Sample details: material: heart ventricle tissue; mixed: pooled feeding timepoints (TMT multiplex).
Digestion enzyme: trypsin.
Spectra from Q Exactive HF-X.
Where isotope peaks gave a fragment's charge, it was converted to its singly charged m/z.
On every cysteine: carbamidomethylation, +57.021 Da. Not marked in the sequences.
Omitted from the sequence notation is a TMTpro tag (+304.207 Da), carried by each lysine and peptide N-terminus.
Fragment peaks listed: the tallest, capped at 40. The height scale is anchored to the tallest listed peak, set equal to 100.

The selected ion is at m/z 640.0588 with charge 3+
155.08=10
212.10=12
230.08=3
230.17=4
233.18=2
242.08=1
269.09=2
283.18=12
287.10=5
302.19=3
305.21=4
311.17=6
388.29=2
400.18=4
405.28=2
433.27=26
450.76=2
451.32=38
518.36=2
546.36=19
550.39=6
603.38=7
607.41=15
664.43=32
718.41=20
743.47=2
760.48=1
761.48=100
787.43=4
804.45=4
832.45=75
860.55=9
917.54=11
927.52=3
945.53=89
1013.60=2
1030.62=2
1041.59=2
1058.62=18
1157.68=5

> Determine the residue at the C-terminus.
That is lysine (K).

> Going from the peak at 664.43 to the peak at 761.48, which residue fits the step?
A residue mass of 97.05, that of proline (P), matches the observed gap of 97.05.

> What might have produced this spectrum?
QIGDNLIVPGGVK (almost certain)

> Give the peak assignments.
{"int(PG)": 155.08, "int(PGG)": 212.10, "int(DN)": 230.08, "int(GDN)": 287.10, "intact tag": 305.21, "int(VPGG)": 311.17, "int(IGDN)": 400.18, "a1": 405.28, "b1": 433.27, "y1": 451.32, "a2": 518.36, "b2": 546.36, "y2": 550.39, "b3": 603.38, "y3": 607.41, "y4": 664.43, "b4": 718.41, "y5": 761.48, "a5": 804.45, "b5": 832.45, "y6": 860.55, "a6": 917.54, "b6-H2O": 927.52, "b6": 945.53, "a7": 1030.62, "b7-NH3": 1041.59, "b7": 1058.62, "b8": 1157.68}

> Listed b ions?
b1, b2, b3, b4, b5, b6, b7 and b8.

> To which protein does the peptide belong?
Dihydropyrimidinase-related protein 3 isoform X1 (DPYSL3, A0A9F2R2J3), residues 45 to 57.

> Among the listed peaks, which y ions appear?
y1, y2, y3, y4, y5 and y6.

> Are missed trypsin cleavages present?
Missed cleavages: none.